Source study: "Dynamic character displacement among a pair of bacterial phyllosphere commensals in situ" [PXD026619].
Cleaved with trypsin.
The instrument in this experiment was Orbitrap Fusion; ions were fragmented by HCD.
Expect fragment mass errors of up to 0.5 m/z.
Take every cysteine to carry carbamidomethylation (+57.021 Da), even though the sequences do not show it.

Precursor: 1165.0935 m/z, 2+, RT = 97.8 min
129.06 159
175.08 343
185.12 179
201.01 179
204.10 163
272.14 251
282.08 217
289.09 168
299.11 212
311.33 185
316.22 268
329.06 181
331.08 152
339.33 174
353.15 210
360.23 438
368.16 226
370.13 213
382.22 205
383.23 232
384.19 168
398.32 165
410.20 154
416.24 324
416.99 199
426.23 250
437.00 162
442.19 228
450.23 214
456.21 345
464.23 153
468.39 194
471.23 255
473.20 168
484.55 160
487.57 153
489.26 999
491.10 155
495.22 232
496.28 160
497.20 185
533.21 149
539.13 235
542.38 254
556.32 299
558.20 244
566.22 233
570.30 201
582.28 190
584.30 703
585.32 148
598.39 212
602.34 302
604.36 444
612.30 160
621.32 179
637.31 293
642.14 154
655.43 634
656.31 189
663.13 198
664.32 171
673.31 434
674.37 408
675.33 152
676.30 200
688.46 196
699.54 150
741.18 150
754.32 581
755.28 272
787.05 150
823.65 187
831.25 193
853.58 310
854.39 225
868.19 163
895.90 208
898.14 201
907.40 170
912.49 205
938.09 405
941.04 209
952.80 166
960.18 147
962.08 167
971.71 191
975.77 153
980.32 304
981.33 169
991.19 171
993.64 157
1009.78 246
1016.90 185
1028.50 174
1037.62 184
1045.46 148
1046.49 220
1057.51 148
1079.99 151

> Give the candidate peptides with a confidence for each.
ALAAEGAAVVLNGFGEADAIEANR
Confidence in the match: 99%

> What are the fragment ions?
y_4 489.26; b_7 584.30; b_8 655.43; b_9 754.32; y_3 360.23; y_6 673.31; b_5 456.21; y_1 175.08; b_10 853.58; y_5 602.34; a_7 556.32; b_8-H2O 637.31; b_9 iso1 755.28; y_4-H2O 471.23; y_2-NH3 272.14; b_7-H2O 566.22; b_6-H2O 495.22; y_21^2 1037.62; b_2 185.12; y_10-NH3 or y_21-H2O^2 1028.50; y_2 289.09; y_10 1045.46

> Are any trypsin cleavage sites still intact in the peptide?
No.

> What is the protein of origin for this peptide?
3-hydroxybutyrate dehydrogenase (N4G62_07675, A0ABU5LQA6, Sphingomonas sanguinis), residues 24 to 47.

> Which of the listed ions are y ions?
y1, y2, y3, y4, y5, y6, y10 and y21.

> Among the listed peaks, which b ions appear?
b2, b5, b7, b8, b9 and b10.